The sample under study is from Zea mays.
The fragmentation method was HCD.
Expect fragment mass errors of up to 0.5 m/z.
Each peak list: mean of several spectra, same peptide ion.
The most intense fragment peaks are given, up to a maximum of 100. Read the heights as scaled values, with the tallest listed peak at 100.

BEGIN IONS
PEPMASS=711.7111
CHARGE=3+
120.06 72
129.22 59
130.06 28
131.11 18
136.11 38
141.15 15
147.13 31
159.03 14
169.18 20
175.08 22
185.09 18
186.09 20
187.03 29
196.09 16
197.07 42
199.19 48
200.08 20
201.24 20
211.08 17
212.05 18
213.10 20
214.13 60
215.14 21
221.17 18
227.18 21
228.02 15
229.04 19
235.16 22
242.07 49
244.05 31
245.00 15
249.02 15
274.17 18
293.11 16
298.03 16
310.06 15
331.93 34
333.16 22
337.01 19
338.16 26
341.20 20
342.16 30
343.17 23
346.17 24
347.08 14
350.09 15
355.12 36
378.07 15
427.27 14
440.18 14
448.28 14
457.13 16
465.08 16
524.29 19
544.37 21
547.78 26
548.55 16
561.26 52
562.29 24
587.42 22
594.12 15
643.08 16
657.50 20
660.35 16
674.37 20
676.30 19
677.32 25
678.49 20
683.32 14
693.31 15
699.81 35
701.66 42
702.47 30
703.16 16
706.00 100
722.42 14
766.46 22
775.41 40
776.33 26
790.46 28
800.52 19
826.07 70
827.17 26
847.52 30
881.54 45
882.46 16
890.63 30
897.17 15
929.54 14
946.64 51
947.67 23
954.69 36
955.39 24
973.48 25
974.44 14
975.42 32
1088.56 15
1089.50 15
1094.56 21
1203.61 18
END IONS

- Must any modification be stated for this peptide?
  No, none to report.

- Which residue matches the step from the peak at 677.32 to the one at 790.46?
  With a residue mass of 113.08, leucine or isoleucine (L/I) matches the gap of 113.14.

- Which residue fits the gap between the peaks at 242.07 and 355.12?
  That is a gap of 113.05, so it matches leucine or isoleucine (L/I) (residue mass 113.08).

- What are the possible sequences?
  QLLQTFAQDLGKLESDAQK, probability 95%

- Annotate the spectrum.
  706.00 → precursor-H2O+++
120.06 → immonium F
826.07 → y15++
214.13 → a2
946.64 → y17++
242.07 → b2
701.66 → y13++
775.41 → y14++
355.12 → b3
975.42 → y9
147.13 → y1
790.46 → y7
338.16 → b3-NH3
677.32 → y6
346.17 → y3
1203.61 → y11
1088.56 → y10

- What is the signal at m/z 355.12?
  At m/z 355.12 the ion is b3, which denotes the first 3 residues (QLL), charge 1+.